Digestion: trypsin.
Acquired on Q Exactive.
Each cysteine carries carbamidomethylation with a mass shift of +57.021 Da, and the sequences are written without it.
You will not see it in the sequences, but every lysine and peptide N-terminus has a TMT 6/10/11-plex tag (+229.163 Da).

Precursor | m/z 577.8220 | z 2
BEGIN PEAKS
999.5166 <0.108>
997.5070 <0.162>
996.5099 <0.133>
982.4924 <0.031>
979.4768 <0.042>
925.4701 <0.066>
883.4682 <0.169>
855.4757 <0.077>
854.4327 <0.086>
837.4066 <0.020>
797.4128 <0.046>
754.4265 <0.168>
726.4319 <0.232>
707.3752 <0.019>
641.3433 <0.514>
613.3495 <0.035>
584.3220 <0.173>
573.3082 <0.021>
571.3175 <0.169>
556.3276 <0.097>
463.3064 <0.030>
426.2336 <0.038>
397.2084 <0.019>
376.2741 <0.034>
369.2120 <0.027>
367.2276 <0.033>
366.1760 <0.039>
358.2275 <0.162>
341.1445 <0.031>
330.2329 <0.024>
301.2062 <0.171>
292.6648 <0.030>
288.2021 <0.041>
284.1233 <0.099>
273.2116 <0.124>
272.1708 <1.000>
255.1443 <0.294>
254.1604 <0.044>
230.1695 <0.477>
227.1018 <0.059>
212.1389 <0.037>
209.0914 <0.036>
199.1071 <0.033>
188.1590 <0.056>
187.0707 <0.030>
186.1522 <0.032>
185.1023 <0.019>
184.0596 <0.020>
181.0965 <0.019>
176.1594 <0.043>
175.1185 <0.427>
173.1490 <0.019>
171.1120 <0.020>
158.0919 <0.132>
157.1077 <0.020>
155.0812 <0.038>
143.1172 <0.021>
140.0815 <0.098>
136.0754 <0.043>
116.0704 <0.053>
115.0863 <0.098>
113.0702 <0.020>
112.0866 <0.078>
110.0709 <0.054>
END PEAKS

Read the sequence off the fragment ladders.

The precursor at m/z 577.8220, charge 2+, has a neutral mass of 1153.629 Da.

The y ions, taken from the C-terminus, build up from water plus a proton (19.018):
y1 175.1185: +156.1007 = R
y2 272.1708: +97.0523 = P
y ion 571.3175: +299.1467 = a gap that could be L/I + W
y ion 797.4128: +226.0953 = a gap that could be E + P
y ion 854.4327: +57.0199 = G
MH+ minus the last y ion: 300.20 = A with the terminal +229.16

b series (read from the N-terminus; start 1.007, a proton):
b1 301.2062: +300.1989 = A with the terminal +229.16
b2 358.2275: +57.0213 = G
b4 584.3220: +226.0945 = a gap that could be E + P
b5 641.3433: +57.0213 = G
b6 754.4265: +113.0832 = L/I
b7 883.4682: +129.0417 = E
Step from the last b ion to MH+ less water: 253.16 = a gap that could be P + R

Together the steps give AG{226.0945}GLEPR, with each open stretch written as its mass. Read L as L or I.

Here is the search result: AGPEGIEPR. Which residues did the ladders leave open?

226.0945: PE, 226.095 by calculation
Whole peptide: calculated 1153.629 Da, measured 1153.629.

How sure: 99%
Peak identities: 272.1708 = y2 | 641.3433 = b5 | 230.1695 = cleaved tag | 175.1185 = y1 | 255.1443 = y2-17 | 726.4319 = a6 | 584.3220 = b4 | 301.2062 = b1 | 571.3175 = y5 | 883.4682 = b7 | 754.4265 = b6 | 358.2275 = b2 | 158.0919 = y1-17 | 273.2116 = a1 | 284.1233 = internal GPE | 556.3276 = a4 | 854.4327 = y8 | 112.0866 = immonium R-17 | 855.4757 = a7 | 227.1018 = internal PE | 797.4128 = y7 | 254.1604 = y2-18 | 155.0812 = internal GP | 209.0914 = internal PE-18 | 613.3495 = a5 | 199.1071 = internal PE-28 | 341.1445 = internal GPEG | 187.0707 = internal EG | 330.2329 = a2 | 143.1172 = internal GI-28 | 171.1120 = internal GI | 157.1077 = y1-18 | 837.4066 = y8-17 | 397.2084 = internal PEGI